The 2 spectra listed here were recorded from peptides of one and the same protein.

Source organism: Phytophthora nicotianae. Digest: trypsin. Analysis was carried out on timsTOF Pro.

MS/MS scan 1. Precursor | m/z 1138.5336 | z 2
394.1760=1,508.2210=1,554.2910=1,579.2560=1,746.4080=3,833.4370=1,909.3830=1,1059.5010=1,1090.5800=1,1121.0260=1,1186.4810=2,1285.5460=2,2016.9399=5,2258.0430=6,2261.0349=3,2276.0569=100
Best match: GTTPLYLSSAVNYDTNANSC(+57.02)K (confidence 99%)
Labelled peaks:
394.1760=1 = y3+,508.2210=1 = y4+,554.2910=1 = ?,579.2560=1 = y5+,746.4080=3 = b7+,833.4370=1 = b8+,909.3830=1 = y8+,1059.5010=1 = y19++,1090.5800=1 = b11+,1121.0260=1 = ?,1186.4810=2 = y10+,1285.5460=2 = y11+,2016.9399=5 = y18+,2258.0430=6 = ?,2261.0349=3 = ?,2276.0569=100 = prec+

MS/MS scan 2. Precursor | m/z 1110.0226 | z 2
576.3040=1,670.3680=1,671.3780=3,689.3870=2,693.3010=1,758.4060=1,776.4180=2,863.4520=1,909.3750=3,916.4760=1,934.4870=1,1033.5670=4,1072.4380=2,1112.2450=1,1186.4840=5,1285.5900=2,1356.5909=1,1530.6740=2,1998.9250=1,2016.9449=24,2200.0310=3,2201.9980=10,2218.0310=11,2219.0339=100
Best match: TTPLYLSSAVNYDTNANSC(+57.02)K (confidence 99%)
Labelled peaks:
576.3040=1 = b5+,670.3680=1 = ?,671.3780=3 = b6-H2O+,689.3870=2 = b6+,693.3010=1 = y6+,758.4060=1 = b7-H2O+,776.4180=2 = b7+,863.4520=1 = b8+,909.3750=3 = y8+,916.4760=1 = b9-H2O+,934.4870=1 = b9+,1033.5670=4 = b10+,1072.4380=2 = y9+,1112.2450=1 = ?,1186.4840=5 = y10+,1285.5900=2 = ?,1356.5909=1 = y12+,1530.6740=2 = ?,1998.9250=1 = y18-H2O+,2016.9449=24 = y18+,2200.0310=3 = ?,2201.9980=10 = ?,2218.0310=11 = ?,2219.0339=100 = prec+

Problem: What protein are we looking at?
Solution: Uncharacterized protein (AM587_10004340, A0A0W8CW84).